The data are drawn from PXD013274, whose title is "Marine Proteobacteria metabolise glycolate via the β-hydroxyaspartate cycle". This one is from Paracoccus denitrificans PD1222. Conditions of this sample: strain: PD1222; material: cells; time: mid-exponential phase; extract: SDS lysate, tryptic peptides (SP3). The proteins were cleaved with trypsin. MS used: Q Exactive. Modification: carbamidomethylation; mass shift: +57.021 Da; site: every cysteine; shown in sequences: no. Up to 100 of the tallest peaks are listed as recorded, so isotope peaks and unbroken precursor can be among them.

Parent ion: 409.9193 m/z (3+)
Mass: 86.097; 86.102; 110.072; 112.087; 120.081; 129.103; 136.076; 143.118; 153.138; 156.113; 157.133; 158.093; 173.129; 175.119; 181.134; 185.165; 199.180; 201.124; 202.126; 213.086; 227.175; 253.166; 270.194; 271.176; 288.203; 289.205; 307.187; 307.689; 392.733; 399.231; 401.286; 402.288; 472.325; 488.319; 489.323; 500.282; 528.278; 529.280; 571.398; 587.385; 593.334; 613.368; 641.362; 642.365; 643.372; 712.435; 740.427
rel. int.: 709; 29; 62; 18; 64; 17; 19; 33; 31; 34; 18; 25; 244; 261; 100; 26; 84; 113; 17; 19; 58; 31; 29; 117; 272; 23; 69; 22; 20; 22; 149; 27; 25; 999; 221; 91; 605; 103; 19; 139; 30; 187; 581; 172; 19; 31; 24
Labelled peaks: {"86.10": "imm(L/I)", "112.09": "imm(R-NH3)", "158.09": "y1-NH3+", "173.13": "int SI-CO", "175.12": "y1+", "199.18": "int IL-CO", "201.12": "int SI", "202.13": "int SI M+1", "227.18": "int IL", "253.17": "b2-NH3+", "270.19": "b2+", "271.18": "y2-NH3+", "288.20": "y2+", "289.21": "y2+ M+1", "399.23": "b3+", "401.29": "y3+", "402.29": "y3+ M+1", "488.32": "y4+", "489.32": "y4+ M+1", "500.28": "a4+", "528.28": "b4+", "529.28": "b4+ M+1", "587.39": "y5+", "613.37": "a5+", "641.36": "b5+", "642.37": "b5+ M+1", "643.37": "b5+ M+2", "712.44": "a6+", "740.43": "b6+"}
Possible peptides:
* LREELVSILR (prob. 99%)
Monoisotopic mass: 1226.7347 Da | Mass error: +1.1 ppm | Matched intensity: 89% | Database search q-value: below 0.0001 | Protein match: Acetyl-coenzyme A carboxylase carboxyl transferase subunit beta (accD, A1B3I5) | Position in protein: 268-277 | Protein's organism: Paracoccus denitrificans | Observed mass: 1226.736 Da | Order taken from the database: L1-R2